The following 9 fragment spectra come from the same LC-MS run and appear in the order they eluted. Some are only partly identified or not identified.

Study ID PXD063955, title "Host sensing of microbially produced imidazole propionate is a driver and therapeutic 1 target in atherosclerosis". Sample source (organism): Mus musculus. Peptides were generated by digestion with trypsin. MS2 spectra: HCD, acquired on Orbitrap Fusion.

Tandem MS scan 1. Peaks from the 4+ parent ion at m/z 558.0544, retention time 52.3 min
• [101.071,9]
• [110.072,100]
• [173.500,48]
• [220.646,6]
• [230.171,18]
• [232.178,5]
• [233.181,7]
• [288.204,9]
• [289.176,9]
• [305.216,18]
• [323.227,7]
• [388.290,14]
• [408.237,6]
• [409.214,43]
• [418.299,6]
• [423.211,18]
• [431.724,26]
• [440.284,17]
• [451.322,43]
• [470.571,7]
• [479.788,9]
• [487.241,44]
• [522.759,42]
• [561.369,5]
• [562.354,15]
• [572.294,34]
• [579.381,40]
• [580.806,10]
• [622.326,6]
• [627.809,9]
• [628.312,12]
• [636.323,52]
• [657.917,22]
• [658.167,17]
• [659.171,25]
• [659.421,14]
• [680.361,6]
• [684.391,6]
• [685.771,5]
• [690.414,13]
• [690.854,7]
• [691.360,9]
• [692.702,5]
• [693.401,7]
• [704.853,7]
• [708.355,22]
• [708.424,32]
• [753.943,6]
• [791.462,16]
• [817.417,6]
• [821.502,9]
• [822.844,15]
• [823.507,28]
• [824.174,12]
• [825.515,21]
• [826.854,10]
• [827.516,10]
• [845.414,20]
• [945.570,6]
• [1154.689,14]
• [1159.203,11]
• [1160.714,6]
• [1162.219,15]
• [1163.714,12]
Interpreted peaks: nothing assigned
Putative peptide: not identified

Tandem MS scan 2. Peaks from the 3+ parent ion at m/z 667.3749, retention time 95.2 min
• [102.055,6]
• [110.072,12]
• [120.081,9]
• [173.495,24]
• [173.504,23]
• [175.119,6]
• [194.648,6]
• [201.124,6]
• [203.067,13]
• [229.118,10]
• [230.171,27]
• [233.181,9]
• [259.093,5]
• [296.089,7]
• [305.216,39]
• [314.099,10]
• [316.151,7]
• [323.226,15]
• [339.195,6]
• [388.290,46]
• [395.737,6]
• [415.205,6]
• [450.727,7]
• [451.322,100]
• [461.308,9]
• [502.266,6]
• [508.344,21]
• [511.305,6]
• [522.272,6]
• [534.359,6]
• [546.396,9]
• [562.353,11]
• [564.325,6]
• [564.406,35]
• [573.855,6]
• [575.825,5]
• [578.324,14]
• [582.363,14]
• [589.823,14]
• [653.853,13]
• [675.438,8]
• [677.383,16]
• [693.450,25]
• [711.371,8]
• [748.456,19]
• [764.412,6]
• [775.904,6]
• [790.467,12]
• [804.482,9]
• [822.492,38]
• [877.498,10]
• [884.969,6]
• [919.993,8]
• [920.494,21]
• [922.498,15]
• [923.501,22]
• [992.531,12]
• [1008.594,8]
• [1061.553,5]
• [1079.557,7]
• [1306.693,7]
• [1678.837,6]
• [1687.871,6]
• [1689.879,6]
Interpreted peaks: 102.055 imm E, 203.067 b2, 305.216 cleaved tag, 316.151 b3, 451.322 y1, 546.396 y2-H2O, 564.406 y2, 589.823 b8^2, 675.438 y3-H2O, 677.383 int K[TMTpro]ED, 693.450 y3, 748.456 b4, 764.412 int K[TMTpro]EDS, 790.467 int DLK[TMTpro]E, 804.482 y4-H2O, 822.492 y4, 877.498 b5, 992.531 b6, 1008.594 y6, 1061.553 b7-H2O, 1079.557 b7
Putative peptide: SDLK[TMTpro]EDSVEELK[TMTpro]
Estimated confidence: 0.99
Explained intensity: 46%
Order not shown by the fragments: S1-D2

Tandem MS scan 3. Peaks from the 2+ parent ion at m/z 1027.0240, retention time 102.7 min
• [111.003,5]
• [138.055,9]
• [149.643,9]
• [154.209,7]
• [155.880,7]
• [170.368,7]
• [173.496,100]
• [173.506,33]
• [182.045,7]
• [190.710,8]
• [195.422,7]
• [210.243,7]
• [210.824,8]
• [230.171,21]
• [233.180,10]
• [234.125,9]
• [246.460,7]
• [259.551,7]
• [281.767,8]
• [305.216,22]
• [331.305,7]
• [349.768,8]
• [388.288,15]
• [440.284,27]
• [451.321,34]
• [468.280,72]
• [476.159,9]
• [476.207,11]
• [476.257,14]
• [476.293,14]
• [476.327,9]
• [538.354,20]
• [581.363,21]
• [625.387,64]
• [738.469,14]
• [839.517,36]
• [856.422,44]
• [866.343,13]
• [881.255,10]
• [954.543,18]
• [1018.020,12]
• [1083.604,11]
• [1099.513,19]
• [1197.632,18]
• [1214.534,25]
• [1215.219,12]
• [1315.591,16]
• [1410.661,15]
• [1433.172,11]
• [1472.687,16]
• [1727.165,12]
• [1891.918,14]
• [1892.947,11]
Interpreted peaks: 305.216 cleaved tag, 440.284 a1, 451.321 y1, 468.280 b1, 538.354 y2, 581.363 b2, 625.387 y3, 738.469 y4, 839.517 y5, 856.422 b4, 954.543 y6, 1018.020 prec-H2O^2, 1099.513 b6, 1197.632 y8, 1214.534 b7, 1315.591 b8, 1410.661 b9-H2O, 1472.687 y10
Putative peptide: [TMTpro]-YIC[Carbamidomethyl]DNQ[Deamidated]DTISSK[TMTpro]
Estimated confidence: 0.90
Other candidates: [TMTpro]-YIC[Carbamidomethyl]DN[Deamidated]QDTISSK[TMTpro] (prob. 0.05)
The peaks do not settle the modification site.
Explained intensity: 52%
Order not shown by the fragments: C3-D4, N5-Q6

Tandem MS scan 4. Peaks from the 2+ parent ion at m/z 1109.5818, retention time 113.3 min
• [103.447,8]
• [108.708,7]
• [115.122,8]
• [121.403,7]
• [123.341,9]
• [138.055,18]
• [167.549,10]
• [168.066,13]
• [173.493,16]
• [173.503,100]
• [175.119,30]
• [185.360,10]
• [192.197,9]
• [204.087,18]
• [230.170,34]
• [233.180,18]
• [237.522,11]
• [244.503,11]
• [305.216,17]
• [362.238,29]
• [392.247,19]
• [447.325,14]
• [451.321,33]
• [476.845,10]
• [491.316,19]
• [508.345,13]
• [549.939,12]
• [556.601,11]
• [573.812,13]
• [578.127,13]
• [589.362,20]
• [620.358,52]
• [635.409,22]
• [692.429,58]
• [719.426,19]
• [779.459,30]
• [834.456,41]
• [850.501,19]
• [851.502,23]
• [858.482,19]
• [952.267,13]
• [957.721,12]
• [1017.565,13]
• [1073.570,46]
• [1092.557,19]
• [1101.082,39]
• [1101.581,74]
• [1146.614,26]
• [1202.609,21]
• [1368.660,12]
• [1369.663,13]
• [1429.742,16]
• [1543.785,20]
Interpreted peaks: 305.216 cleaved tag, 392.247 b1, 451.321 y1, 491.316 b2, 620.358 b3, 635.409 y3, 692.429 y4, 719.426 b4, 779.459 y5, 834.456 b5, 850.501 y6, 1092.557 b8, 1368.660 b10, 1369.663 b10 iso1
Putative peptide: [TMTpro]-SVEVDGSNFEASGPSK[TMTpro]
Estimated confidence: 0.99
Explained intensity: 32%
Order not shown by the fragments: G6-N8, F9-E10, P14-S15

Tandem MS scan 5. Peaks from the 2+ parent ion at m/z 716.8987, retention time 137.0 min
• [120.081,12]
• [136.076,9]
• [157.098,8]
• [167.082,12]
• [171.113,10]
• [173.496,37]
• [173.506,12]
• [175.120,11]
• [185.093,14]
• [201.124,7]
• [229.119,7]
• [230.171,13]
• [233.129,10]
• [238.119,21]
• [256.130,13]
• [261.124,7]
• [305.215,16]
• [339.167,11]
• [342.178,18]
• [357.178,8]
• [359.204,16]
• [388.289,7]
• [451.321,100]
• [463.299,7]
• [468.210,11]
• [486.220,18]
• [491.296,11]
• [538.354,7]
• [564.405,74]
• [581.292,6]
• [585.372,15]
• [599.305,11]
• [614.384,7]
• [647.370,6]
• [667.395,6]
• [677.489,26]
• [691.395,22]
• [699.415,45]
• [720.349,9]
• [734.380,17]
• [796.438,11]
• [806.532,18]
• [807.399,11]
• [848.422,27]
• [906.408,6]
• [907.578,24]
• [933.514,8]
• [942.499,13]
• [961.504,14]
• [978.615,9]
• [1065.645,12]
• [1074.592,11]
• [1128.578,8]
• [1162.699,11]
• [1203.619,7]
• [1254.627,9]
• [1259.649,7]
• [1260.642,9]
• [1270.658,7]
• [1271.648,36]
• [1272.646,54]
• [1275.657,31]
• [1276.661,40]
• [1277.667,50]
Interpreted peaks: 175.120 y1, 305.215 cleaved tag, 342.178 y3-NH3, 359.204 y3, 463.299 a1, 491.296 b1, 585.372 y5, 699.415 y6, 734.380 b3, 796.438 y7-H2O, 848.422 b4, 933.514 a5, 942.499 y8, 961.504 b5, 1074.592 b6
Putative peptide: [TMTpro]-WQN[Deamidated]NLLPSR
Estimated confidence: 0.85
Other candidates: [TMTpro]-WQ[Deamidated]NNLLPSR (prob. 0.15)
The peaks do not settle the modification site.
Explained intensity: 22%
Order not shown by the fragments: Q2-N3, P7-S8

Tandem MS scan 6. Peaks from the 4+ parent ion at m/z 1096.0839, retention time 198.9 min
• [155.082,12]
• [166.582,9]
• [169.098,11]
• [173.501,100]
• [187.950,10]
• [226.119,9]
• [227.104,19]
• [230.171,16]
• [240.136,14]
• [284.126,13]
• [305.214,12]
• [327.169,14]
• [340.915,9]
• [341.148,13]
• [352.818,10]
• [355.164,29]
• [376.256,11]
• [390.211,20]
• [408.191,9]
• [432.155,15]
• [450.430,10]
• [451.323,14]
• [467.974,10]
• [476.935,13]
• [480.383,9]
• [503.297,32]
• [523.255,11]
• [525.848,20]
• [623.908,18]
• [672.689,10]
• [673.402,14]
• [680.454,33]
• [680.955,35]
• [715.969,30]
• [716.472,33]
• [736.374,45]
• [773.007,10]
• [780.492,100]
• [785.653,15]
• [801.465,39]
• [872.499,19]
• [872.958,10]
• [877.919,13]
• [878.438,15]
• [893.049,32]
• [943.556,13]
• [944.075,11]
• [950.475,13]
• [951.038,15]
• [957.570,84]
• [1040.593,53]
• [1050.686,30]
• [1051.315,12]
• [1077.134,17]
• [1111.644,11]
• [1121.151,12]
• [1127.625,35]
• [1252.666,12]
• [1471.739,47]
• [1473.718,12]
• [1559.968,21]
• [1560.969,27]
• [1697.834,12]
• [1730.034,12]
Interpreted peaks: 155.082 int GP, 169.098 int PA, 226.119 int PQ, 227.104 int EP, 240.136 int PAA, 284.126 int GPE, 305.214 cleaved tag, 327.169 int PAAS, 355.164 int EPQ, 376.256 b1, 390.211 y3, 432.155 int PSC[Carbamidomethyl]S, 503.297 y4, 523.255 int PQEPA, 525.848 b4^2, 623.908 b6^2, 673.402 y6, 680.454 b7^2, 680.955 b7^2 iso1, 715.969 b8^2, 716.472 b8^2 iso1, 736.374 y15^2, 780.492 b9^2, 801.465 y8, 872.499 y9, 893.049 b11^2, 957.570 b12^2, 1040.593 y11, 1050.686 b4, 1077.134 b15^2, 1111.644 b16-H2O^2, 1127.625 y12, 1471.739 y15, 1559.968 b9, 1560.969 b9 iso1, 1697.834 y17
Putative peptide: [TMTpro]-ALEK[TMTpro]PVLAEPQEPAASVDTAGPEPSC[Carbamidomethyl]SPAAGAAVLSQR selected as M+1
Estimated confidence: 0.99
Explained intensity: 70%
Order not shown by the fragments: L2-K4, P5-V6, P10-Q11, P13-A15, S16-G21, P22-E23, P24-C26, P28-A29, G31-A32, A33-V34, S36-R38

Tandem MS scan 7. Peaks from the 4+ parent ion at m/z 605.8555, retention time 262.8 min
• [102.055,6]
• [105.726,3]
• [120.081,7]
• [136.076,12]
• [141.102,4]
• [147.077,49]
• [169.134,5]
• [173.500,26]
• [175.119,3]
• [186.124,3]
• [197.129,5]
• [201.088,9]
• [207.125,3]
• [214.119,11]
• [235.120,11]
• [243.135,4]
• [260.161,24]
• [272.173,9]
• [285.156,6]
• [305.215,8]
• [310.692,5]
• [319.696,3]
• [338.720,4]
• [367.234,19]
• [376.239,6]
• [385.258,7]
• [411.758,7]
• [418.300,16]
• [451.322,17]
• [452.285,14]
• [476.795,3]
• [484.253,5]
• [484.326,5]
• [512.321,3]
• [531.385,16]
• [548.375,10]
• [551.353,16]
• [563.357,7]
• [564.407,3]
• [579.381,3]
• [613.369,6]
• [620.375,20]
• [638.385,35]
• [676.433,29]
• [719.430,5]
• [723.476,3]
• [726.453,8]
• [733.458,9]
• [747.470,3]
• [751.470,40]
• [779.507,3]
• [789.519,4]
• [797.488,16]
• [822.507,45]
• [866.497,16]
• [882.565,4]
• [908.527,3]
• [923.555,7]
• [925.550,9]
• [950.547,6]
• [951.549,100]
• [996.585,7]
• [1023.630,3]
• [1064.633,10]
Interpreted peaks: 120.081 imm F, 136.076 imm Y, 305.215 cleaved tag, 338.720 y3^2, 418.300 b1, 451.322 y1, 512.321 y6^2, 531.385 b2, 579.381 y2, 676.433 y3, 719.430 y10-H2O^2, 723.476 a4, 733.458 b4-H2O, 751.470 b4, 789.519 y4, 866.497 b5, 1023.630 y6
Putative peptide: [TMTpro]-IIYGDPATFLPHLPQK[TMTpro] selected as M+2
Estimated confidence: 0.99
Explained intensity: 25%
Order not shown by the fragments: Y3-G4, P6-L10, P11-H12

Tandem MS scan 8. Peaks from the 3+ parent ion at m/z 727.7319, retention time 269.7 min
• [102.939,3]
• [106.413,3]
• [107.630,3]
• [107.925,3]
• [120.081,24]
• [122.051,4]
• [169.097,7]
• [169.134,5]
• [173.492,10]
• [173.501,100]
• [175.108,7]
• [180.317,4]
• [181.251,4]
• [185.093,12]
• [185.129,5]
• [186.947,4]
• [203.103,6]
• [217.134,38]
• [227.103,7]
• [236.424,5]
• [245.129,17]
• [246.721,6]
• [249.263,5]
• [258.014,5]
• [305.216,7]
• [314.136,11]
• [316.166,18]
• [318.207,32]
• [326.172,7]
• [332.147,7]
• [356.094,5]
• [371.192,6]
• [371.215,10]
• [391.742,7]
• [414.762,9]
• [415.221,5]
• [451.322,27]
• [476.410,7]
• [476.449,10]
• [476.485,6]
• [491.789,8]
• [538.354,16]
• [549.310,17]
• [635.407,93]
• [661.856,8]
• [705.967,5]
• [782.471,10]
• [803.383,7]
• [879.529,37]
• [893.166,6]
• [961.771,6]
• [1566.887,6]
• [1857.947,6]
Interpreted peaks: 120.081 imm F, 169.097 int AP, 175.108 a2, 185.093 b2-H2O, 185.129 int LA, 203.103 b2, 217.134 int PF-CO, 245.129 int PF, 305.216 cleaved tag, 314.136 b3-H2O, 316.166 int PFA, 318.207 y3^2, 332.147 b3, 391.742 y4^2, 415.221 int TELA, 451.322 y1, 538.354 y2, 635.407 y3, 782.471 y4, 803.383 b8, 879.529 y5
Putative peptide: TTELATADPFALAPFPSK[TMTpro]
Estimated confidence: 0.90
Explained intensity: 57%
Order not shown by the fragments: L4-D8, P9-A13

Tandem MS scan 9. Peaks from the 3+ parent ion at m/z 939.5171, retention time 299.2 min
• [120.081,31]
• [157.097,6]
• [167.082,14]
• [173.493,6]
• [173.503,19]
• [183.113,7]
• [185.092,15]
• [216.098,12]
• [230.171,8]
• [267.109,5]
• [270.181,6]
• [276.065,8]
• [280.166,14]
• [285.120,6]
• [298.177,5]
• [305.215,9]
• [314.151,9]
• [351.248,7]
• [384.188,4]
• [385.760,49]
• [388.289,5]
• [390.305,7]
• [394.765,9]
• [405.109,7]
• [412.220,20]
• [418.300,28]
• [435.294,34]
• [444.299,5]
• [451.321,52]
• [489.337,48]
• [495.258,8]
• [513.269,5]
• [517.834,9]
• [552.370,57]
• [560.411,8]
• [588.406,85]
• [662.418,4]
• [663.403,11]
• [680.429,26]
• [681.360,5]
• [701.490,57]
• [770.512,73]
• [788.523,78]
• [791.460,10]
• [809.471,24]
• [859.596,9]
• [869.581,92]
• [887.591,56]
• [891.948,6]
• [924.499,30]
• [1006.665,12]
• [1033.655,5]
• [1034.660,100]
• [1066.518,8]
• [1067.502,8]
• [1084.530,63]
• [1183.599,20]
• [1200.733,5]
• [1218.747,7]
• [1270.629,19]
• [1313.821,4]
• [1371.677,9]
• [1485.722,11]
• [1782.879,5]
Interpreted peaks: 305.215 cleaved tag, 390.305 a1, 418.300 b1, 451.321 y1, 809.471 b10-NH3^2
Putative peptide: [TMTpro]-LGQQSPK[TMTpro]DTAEVDENSGK[TMTpro] selected as M+1
Estimated confidence: 0.25
Other candidates: [TMTpro]-PELENM[Oxidation]ELTYELLQLQTK[TMTpro] (prob. 0.20)
The fragments do not clearly separate these candidates.